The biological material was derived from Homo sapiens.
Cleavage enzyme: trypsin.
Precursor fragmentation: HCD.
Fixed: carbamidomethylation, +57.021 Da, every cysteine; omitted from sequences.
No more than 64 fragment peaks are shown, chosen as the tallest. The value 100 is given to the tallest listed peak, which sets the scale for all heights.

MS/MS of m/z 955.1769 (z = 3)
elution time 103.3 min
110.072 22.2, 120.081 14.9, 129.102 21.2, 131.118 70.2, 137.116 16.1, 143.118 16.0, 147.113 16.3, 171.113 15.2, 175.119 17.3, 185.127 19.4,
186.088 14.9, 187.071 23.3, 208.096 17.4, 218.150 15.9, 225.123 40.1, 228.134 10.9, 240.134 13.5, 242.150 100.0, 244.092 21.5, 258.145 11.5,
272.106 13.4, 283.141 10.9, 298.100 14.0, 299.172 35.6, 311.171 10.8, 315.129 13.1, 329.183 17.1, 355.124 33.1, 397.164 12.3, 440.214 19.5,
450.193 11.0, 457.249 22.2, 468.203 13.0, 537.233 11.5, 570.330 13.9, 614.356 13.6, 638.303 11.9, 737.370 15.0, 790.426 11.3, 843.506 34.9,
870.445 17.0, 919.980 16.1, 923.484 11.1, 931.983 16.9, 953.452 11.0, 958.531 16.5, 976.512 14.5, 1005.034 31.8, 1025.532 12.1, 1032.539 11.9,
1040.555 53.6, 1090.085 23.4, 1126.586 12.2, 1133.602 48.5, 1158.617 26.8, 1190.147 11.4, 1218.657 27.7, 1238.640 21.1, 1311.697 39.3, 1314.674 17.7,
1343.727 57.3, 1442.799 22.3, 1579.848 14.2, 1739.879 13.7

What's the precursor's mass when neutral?
2862.509 Da, from (m/z − 1.00728) × 3.

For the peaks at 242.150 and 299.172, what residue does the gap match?
Subtraction gives 57.022, which matches the residue mass of glycine (G) (57.021).

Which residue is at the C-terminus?
Lysine (K)

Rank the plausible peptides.
LQGEGLSVAGIVCHVGKAEDREQLVAK
How sure: 0.99

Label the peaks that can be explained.
110.072	imm H
129.102	y1-H2O
143.118	GL-CO internal
147.113	y1
171.113	GL internal
186.088	QG internal
187.071	GE internal
218.150	y2
225.123	b2-NH3
228.134	VAG internal
240.134	GLS-H2O internal
242.150	b2
244.092	GEG internal
258.145	GLS internal
299.172	b3
311.171	KAE-H2O internal
315.129	QGE internal
329.183	KAE internal
397.164	VCH internal
468.203	b5-NH3
790.426	y14++
843.506	y7
870.445	y15++
919.980	y16++
958.531	y8
976.512	y17++
1005.034	y18++
1040.555	y19++
1090.085	y20++
1133.602	y21++
1158.617	y10
1190.147	y22++
1218.657	y23++
1311.697	y25++
1314.674	b25-H2O++
1343.727	y12
1442.799	y13
1579.848	y14
1739.879	y15